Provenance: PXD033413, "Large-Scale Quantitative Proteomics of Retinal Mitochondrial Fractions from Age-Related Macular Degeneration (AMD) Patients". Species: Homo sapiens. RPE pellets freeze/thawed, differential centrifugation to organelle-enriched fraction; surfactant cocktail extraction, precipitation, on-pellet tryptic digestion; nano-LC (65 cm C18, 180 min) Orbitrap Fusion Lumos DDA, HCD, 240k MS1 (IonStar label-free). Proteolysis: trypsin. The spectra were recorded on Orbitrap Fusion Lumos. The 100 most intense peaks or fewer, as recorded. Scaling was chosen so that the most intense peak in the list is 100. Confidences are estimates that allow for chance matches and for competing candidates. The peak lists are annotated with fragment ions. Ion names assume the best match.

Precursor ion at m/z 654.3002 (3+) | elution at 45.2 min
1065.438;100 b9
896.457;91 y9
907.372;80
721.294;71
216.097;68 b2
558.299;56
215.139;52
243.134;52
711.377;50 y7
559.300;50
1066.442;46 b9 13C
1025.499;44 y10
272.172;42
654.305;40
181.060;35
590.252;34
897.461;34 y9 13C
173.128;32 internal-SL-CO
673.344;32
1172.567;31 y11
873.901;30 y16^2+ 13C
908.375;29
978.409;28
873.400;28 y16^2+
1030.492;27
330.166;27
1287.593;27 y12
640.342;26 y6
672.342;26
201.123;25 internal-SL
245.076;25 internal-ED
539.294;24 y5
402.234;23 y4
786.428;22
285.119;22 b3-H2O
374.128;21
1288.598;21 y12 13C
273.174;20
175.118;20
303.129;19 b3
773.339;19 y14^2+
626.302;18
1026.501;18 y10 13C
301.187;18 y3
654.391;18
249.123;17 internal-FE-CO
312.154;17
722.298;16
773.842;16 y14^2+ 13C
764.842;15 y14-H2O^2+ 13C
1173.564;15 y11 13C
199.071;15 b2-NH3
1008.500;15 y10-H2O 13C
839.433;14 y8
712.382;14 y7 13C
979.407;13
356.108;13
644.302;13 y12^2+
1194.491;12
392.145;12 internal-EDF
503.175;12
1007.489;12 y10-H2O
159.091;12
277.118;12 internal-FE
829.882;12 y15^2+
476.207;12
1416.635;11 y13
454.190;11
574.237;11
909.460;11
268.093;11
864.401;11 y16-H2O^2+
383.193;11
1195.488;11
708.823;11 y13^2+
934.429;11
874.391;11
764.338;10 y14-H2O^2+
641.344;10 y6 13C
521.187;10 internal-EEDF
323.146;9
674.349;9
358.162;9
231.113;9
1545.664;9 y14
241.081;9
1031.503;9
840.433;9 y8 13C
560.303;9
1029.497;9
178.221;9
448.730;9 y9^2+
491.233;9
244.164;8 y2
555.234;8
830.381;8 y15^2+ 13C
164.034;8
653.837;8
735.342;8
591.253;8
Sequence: SQSLEEDFEGQATHTGPK (very high, 99%)
Precursor mass error: -1.1 ppm
Share of listed intensity explained: 50%
Neutral mass: 1959.879 Da
Likely also present: IESAWMNGEDR, 2+, precursor 654.29. Ions: y1 175.12, b2 243.13, b3 330.17, y4 476.21, y5 590.25, y6 721.29, y7 907.37, y8 978.41